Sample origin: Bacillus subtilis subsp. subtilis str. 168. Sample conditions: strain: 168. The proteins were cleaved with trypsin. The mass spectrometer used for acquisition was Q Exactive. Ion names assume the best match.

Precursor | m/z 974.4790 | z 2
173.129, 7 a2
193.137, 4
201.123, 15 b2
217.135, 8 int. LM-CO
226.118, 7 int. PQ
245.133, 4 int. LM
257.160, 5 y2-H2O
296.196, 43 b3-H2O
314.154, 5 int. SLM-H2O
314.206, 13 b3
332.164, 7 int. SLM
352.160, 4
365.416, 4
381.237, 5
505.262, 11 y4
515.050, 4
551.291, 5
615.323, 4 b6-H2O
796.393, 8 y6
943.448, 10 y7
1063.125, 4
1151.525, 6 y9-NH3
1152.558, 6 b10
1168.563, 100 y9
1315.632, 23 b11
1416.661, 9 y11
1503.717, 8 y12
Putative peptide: LSLMSTFPQFYQTEQK (99%)
Precursor error: -0.7 ppm
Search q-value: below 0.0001
Source protein: Coproporphyrinogen III oxidase (cgoX, P32397)
Species: Bacillus subtilis
Residues whose order the peaks leave open: L1-S2, T6-F7, P8-Q9, T13-K16